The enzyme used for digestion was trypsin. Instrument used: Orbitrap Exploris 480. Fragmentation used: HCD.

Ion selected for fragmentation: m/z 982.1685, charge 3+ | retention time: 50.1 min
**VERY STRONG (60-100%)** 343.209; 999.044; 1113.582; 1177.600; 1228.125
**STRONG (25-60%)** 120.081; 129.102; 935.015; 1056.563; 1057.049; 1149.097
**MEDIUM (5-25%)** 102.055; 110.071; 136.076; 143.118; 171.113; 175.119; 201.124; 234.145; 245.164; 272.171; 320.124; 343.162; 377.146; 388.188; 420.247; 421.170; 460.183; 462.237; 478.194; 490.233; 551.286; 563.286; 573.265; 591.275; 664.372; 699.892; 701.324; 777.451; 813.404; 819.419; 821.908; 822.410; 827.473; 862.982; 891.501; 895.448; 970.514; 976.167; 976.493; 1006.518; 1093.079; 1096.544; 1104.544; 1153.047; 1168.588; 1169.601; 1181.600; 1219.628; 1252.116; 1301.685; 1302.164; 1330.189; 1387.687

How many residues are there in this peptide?
Residue count: 31.

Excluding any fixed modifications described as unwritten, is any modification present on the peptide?
No modification to report.

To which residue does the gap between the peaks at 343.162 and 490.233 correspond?
The spacing comes out at 147.071. That corresponds to phenylalanine (F), residue mass 147.068.

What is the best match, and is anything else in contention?
GIDGFTGANDGASGAAAILETARILSGDPAR
Est. probability: 99%

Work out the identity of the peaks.
102.055	E immonium
120.081	F immonium
143.118	a2+
171.113	b2+
175.119	y1+
201.124	internal LS
320.124	internal DGF
343.162	b4+
343.209	y3+
421.170	internal DGFT
462.237	a5+
490.233	b5+
563.286	a6+
573.265	b6-H2O+
591.275	b6+
699.892	y13++
701.324	b8-H2O+
827.473	y16++
862.982	y17++
891.501	y18++
935.015	y19++
970.514	y20++
976.167	precursor-H2O+++
976.493	precursor-NH3+++
999.044	y21++
1056.563	y22++
1113.582	y23++
1149.097	y24++
1168.588	y25-H2O++
1177.600	y25++
1219.628	y26-NH3++
1228.125	y26++
1301.685	y27++
1330.189	y28++
1387.687	y29++